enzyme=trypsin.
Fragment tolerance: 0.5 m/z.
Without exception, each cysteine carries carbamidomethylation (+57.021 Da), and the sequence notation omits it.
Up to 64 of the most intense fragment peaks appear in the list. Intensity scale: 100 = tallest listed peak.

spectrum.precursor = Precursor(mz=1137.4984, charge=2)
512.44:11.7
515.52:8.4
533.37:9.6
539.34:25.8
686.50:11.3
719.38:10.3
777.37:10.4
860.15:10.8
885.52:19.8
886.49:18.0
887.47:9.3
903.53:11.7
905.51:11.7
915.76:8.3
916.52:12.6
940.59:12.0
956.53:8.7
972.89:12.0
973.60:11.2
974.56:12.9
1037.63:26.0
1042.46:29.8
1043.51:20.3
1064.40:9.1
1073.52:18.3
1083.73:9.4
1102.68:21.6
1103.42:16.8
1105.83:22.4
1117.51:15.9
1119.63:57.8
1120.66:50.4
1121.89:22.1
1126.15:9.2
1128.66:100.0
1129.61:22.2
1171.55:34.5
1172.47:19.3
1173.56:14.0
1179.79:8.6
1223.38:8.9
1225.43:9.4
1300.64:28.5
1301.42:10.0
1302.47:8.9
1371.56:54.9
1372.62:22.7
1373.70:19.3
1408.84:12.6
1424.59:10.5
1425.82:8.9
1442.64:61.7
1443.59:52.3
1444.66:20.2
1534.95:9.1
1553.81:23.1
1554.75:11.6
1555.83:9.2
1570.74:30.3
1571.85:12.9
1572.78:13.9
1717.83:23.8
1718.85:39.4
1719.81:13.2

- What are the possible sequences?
  EAENIFQAAEECYGEKEEK [0.99]

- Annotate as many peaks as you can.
  533.37	y4
719.38	y6
1042.46	y8
1171.55	y9
1300.64	y10
1371.56	y11
1442.64	y12
1570.74	y13
1717.83	y14
1037.63	y17++
903.53	b8
974.56	b9
1103.42	b10
539.34	b5-H2O
885.52	b8-H2O
956.53	b9-H2O
686.50	y11++ or b6-H2O
1128.66	precursor-H2O++
1043.51	y8 13C
1172.47	y9 13C
1372.62	y11 13C
1443.59	y12 13C
1571.85	y13 13C

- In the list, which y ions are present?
  y4, y6, y8, y9, y10, y11, y12, y13, y14 and y17.

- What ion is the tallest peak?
  Assignment for m/z 1128.66: precursor-H2O++, i.e. the whole peptide after loss of water.

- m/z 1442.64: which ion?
  For m/z 1442.64, the assignment is y12: the last 12 residues (AAEECYGEKEEK), charge 1+.